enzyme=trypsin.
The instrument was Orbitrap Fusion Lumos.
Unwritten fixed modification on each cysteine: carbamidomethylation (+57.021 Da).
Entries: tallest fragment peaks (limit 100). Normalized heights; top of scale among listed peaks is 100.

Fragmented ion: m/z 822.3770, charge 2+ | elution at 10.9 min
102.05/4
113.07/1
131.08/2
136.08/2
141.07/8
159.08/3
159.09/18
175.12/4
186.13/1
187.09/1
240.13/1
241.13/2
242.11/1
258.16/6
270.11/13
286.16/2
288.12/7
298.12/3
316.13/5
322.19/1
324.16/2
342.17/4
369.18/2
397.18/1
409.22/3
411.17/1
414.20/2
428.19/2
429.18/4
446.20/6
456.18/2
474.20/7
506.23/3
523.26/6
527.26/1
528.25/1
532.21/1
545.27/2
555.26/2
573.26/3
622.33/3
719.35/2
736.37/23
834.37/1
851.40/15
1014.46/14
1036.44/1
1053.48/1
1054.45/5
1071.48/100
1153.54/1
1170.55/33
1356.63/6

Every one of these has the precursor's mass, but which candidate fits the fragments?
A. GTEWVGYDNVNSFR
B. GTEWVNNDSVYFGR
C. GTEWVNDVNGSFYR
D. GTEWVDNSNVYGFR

A, namely GTEWVGYDNVNSFR. In terms of matched b and y ions, the counts are 15 for A, 8 for B, 8 for C and 9 for D.

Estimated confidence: very high
Fragment matches: y1 = 175.12 | y2 = 322.19 | y3 = 409.22 | y4 = 523.26 | y5 = 622.33 | y6 = 736.37 | y7 = 851.40 | y8 = 1014.46 | y9 = 1071.48 | y10 = 1170.55 | y11 = 1356.63 | b2 = 159.08 | b3 = 288.12 | b4 = 474.20 | b5 = 573.26 | y4-NH3 = 506.23 | y6-NH3 = 719.35 | y7-NH3 = 834.37 | y9-H2O = 1053.48 | y9-NH3 = 1054.45 | b2-H2O = 141.07 | b3-H2O = 270.11 | b4-H2O = 456.18 | b5-H2O = 555.26 | a2 = 131.08 | a4 = 446.20 | a5 = 545.27 | internal WV-CO = 258.16 | internal WV = 286.16 | internal EW-H2O = 298.12 | internal EW = 316.13 | immonium E = 102.05 | immonium Y = 136.08 | immonium W = 159.09